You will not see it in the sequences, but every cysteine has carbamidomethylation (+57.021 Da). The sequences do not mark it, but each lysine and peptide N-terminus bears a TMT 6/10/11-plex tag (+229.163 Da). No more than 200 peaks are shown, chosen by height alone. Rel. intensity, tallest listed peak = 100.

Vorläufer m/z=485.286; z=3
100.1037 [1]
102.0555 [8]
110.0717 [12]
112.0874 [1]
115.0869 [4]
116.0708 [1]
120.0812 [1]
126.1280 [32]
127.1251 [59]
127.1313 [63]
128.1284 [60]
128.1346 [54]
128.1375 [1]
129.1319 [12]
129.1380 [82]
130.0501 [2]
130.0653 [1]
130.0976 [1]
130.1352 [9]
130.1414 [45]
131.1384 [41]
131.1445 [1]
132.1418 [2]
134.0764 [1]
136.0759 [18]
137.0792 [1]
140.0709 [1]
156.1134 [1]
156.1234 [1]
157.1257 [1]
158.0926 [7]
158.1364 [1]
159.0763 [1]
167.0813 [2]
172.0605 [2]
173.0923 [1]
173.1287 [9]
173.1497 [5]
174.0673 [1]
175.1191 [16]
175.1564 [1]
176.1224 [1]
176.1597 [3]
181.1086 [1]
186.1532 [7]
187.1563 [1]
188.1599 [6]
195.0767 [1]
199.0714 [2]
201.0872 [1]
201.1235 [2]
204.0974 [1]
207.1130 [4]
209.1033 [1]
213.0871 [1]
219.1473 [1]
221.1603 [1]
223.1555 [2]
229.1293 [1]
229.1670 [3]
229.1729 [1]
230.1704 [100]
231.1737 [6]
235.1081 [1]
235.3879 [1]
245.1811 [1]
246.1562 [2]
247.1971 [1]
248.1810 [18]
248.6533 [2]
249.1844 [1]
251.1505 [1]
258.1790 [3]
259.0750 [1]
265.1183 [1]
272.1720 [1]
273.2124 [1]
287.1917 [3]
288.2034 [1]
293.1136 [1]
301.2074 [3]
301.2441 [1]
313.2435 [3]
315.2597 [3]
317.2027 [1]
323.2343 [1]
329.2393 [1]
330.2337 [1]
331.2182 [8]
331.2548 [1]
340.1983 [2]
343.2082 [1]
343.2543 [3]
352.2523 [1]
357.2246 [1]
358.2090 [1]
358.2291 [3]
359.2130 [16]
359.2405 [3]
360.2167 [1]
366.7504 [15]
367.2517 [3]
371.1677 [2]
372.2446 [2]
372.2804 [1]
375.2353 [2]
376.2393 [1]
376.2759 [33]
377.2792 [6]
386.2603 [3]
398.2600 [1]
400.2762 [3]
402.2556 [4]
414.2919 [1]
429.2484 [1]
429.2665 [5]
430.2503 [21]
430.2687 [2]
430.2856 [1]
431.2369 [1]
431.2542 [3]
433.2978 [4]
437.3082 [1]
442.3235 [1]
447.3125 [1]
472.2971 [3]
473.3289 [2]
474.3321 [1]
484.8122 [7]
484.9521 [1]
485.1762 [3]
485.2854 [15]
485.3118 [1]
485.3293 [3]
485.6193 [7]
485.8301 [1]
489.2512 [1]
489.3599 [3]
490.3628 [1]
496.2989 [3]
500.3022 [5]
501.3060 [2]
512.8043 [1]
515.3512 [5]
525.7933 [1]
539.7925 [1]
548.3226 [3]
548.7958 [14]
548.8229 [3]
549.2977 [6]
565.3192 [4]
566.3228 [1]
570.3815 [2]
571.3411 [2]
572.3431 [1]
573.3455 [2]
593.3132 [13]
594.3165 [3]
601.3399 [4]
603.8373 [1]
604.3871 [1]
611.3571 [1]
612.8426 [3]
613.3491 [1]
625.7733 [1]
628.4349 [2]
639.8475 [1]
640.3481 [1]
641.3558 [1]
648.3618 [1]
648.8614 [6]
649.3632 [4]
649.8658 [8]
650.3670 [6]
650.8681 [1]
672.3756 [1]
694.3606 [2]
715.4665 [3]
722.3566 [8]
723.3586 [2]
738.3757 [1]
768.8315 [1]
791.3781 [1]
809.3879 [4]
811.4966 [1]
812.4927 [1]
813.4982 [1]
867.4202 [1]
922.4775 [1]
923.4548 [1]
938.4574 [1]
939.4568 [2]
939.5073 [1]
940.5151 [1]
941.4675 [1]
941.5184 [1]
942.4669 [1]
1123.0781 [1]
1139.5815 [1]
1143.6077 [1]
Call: EAYESLRK (99%)
Calculated monoisotopic mass: 1452.8342 Da
Matched intensity: 71%
Bonds covered: 7 of 7
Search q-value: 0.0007
Protein match: Phosphoribulokinase, chloroplastic (EMIHUDRAFT_432636, R1E1E6)
Taxon: Emiliania huxleyi
Measured neutral mass: 1452.836 Da
Interpreted peaks:
m/z 230.1704: intact tag
m/z 129.1380: reporter ion
m/z 127.1313: reporter ion
m/z 128.1284: reporter ion
m/z 127.1251: reporter ion
m/z 128.1346: reporter ion
m/z 130.1414: reporter ion
m/z 131.1384: reporter ion
m/z 376.2759: y1+
m/z 126.1280: reporter ion
m/z 430.2503: b2+
m/z 136.0759: immonium Y
m/z 359.2130: b1+
m/z 366.7504: y4++
m/z 485.2854: precursor+++
m/z 593.3132: b3+
m/z 129.1319: reporter ion
m/z 130.1352: reporter ion
m/z 722.3566: b4+
m/z 102.0555: immonium E
m/z 331.2182: a1+
m/z 485.6193: precursor+++ iso1
m/z 231.1737: intact tag iso1
m/z 377.2792: y1+ iso1
m/z 515.3512: y2-NH3+
m/z 402.2556: a2+
m/z 565.3192: a3+
m/z 809.3879: b5+
m/z 548.3226: y7++
m/z 367.2517: y4++ iso1
m/z 715.4665: y4-NH3+
m/z 548.8229: y7++ iso1
m/z 594.3165: b3+ iso1
m/z 258.1790: y2-NH3++
m/z 628.4349: y3-NH3+
m/z 132.1418: reporter ion iso1
m/z 723.3586: b4+ iso1
m/z 694.3606: a4+
m/z 112.0874: immonium R-NH3
m/z 791.3781: b5-H2O+
m/z 357.2246: int(SLR)
m/z 539.7925: b7++
m/z 137.0792: immonium Y iso1
m/z 323.2343: y3++
m/z 566.3228: a3+ iso1
m/z 128.1375: reporter ion
m/z 360.2167: b1+ iso1
m/z 512.8043: y6++
m/z 131.1445: reporter ion
m/z 922.4775: b6+

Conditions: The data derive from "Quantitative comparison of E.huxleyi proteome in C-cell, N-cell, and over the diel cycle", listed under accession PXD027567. The origin of the sample is Emiliania huxleyi. Proteins were subjected to digestion with trypsin. Instrument: Q Exactive HF, HCD.